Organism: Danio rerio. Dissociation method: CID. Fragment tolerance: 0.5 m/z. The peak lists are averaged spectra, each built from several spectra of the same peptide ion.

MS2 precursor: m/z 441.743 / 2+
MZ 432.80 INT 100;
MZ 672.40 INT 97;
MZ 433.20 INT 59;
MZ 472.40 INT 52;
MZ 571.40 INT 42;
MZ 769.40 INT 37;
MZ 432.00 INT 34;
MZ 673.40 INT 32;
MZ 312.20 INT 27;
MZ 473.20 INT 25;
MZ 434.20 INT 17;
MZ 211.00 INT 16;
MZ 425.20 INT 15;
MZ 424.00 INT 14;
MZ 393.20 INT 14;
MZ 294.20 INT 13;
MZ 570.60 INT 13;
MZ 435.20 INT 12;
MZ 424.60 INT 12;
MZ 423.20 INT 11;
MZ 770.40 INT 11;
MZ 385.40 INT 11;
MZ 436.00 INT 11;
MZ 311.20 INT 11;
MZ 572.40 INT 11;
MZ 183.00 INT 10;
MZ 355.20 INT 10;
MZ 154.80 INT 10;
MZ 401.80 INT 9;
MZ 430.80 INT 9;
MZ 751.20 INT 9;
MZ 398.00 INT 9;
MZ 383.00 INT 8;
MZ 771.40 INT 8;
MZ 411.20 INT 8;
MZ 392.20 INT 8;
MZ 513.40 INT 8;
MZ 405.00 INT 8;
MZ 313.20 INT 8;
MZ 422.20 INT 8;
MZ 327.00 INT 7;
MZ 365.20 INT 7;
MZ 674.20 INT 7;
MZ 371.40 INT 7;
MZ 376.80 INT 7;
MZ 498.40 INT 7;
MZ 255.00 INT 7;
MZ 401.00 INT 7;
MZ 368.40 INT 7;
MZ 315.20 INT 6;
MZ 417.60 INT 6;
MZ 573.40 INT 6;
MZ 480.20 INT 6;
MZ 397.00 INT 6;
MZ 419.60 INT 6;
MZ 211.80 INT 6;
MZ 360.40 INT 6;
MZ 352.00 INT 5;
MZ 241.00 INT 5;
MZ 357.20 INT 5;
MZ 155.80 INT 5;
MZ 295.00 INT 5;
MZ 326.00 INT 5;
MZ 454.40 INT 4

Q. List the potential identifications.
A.
1) IPSSSVHR 90%

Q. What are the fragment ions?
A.
mz,ion
432.80,p-H2O(2+)
672.40,y6
472.40,b5
571.40,b6
769.40,y7
673.40,y6 M+1
312.20,y2
393.20,y3-H2O
294.20,y2-H2O
770.40,y7 M+1
385.40,y7(2+) or b4
572.40,b6 M+1
411.20,y3
498.40,y4
454.40,b5-H2O

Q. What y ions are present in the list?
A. y2, y3, y4, y6 and y7.

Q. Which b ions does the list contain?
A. b5 and b6.

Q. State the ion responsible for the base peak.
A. m/z 432.80: p-H2O(2+), the whole peptide after loss of water.